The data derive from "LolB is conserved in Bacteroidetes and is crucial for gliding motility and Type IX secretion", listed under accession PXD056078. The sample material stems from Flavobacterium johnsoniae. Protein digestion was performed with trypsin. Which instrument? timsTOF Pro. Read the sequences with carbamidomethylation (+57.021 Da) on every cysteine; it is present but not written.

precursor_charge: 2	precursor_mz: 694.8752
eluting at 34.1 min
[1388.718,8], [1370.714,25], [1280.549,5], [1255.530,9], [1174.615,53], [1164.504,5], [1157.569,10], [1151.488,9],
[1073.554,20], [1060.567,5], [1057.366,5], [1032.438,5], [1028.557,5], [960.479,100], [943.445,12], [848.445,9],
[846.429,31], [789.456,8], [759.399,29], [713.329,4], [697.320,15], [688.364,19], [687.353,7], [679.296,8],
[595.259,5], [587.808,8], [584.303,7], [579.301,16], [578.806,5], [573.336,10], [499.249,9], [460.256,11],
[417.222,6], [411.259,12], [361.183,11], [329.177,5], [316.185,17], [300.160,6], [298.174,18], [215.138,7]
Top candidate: TITINSADIVEGR (99%)
PTMs: none
Formula: C58H101N17O22
Calculated mass: 1387.7307 Da
Error: +3.7 ppm
Intensity explained: 71%
Species: Flavobacterium johnsoniae
Neutral mass: 1387.736 Da
Residues the ladder does not order: T1-I2, E11-R13
Fragment assignments: 215.14 is b2, 298.17 is b3-H2O, 316.19 is b3, 361.18 is y3, 411.26 is b4-H2O, 460.26 is y4, 573.34 is y5, 578.81 is y11-H2O^2, 579.30 is y11-NH3^2, 587.81 is y11^2, 688.36 is y6, 759.40 is y7, 846.43 is y8, 943.45 is y9-NH3, 960.48 is y9, 1028.56 is b10, 1073.55 is y10, 1157.57 is y11-NH3, 1174.62 is y11